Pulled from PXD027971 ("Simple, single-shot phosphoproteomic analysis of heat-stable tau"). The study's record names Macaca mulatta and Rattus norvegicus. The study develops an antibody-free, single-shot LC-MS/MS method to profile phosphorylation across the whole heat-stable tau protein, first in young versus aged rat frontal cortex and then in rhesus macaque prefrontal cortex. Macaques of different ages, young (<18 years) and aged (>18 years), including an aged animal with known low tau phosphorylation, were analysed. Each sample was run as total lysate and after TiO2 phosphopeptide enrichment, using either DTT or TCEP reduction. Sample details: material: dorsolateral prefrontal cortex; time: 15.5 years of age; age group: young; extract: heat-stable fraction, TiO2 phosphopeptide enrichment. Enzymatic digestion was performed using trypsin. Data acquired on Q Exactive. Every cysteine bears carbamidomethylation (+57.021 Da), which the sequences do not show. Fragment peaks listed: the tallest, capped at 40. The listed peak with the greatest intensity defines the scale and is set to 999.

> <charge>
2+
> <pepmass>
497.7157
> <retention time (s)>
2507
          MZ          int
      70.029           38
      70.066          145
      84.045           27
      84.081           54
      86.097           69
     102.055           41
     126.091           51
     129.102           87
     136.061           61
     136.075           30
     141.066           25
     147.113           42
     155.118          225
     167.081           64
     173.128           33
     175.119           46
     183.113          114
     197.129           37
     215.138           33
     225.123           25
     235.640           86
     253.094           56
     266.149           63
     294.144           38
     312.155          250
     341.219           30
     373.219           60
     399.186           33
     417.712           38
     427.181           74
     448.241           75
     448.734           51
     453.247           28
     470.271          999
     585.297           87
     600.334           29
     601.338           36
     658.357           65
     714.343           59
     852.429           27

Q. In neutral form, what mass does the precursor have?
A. Taking the proton mass 1.00728 off the m/z and then multiplying by 2 gives 993.417 Da.

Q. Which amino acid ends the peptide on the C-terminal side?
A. Residue: arginine (R).

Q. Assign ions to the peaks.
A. 175.119: y1 +R, 373.219: y3 +PT, 470.271: y4 +P, 235.640: y4^2, 585.297: y5 +D, 714.343: y6 +E, 453.247: y4-NH3, 183.113: b2-H3PO4, 312.155: b3-H3PO4, 427.181: b4-H3PO4, 253.094: a2, 70.066: P immonium, 84.045: E-H2O immonium, 86.097: L/I immonium, 102.055: E immonium

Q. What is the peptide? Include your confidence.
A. S[Phospho]LEDPPTR
Match confidence: 99%
Alternative assignments: none in contention

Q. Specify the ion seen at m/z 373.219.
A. The peak at m/z 373.219 is the ion y3, which here means the last 3 residues (PTR), charge 1+.

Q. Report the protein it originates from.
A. Leucine zipper protein 1 (EGK_00358, G7MHG4, Macaca mulatta), residues 932 to 939; it is shared, with other genes numbering 1.